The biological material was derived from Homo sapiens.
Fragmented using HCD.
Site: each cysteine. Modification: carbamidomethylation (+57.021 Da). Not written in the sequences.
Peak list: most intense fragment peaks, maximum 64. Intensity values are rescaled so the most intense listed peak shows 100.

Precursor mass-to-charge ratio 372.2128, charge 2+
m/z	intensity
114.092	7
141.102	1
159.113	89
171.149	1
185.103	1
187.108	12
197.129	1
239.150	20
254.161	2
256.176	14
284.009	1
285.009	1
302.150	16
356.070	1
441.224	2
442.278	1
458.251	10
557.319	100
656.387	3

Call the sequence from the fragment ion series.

The uncharged mass of the precursor at m/z 372.2128 (2+) is 742.411 Da.

Start at 19.018 (water plus a proton) and follow the y series from the C-terminus:
y2 302.150: +283.132 = a mass that would fit P + W
y3 458.251: +156.101 = R
y4 557.319: +99.068 = V
y5 656.387: +99.068 = V
Final y -> MH+: 87.03 = S

Beginning at a proton (1.007), read the b ions from the N-terminus:
b2 187.108: +186.101 = a mass that would fit S + V
b4 442.278: +255.170 = a mass that would fit R + V
Final b -> MH+ less water: 283.13 = a mass that would fit P + W

Combined: SVVR<gap 283.132>. These steps give only the mass of each gap.

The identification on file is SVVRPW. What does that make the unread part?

283.132 = PW (calculated 283.132)
Peptide mass: 742.413 Da (calculated).

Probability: 95%
Annotation: 302.150 is y2 | 458.251 is y3 | 557.319 is y4 | 656.387 is y5 | 187.108 is b2 | 442.278 is b4 | 441.224 is y3-NH3 | 159.113 is a2 | 254.161 is internal RP | 256.176 is internal VR